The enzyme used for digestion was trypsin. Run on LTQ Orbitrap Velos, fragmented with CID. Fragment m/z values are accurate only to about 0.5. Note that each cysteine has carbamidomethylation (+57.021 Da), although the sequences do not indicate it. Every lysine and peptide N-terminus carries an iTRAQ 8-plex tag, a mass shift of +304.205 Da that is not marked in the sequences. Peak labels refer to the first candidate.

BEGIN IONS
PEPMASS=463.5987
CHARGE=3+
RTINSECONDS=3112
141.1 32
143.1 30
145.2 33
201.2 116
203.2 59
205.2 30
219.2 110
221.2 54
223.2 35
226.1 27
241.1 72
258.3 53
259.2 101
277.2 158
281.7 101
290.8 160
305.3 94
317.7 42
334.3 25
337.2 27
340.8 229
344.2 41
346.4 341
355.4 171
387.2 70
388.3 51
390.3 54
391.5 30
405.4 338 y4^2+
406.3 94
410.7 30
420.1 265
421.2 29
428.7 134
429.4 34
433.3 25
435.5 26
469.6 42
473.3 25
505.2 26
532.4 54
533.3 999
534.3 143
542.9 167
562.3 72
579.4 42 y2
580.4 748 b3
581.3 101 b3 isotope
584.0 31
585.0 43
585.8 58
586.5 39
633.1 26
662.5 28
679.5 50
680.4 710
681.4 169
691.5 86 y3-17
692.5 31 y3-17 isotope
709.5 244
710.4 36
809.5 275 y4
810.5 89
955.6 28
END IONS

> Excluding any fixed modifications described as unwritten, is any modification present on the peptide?
No.

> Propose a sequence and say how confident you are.
STSTEQK 90%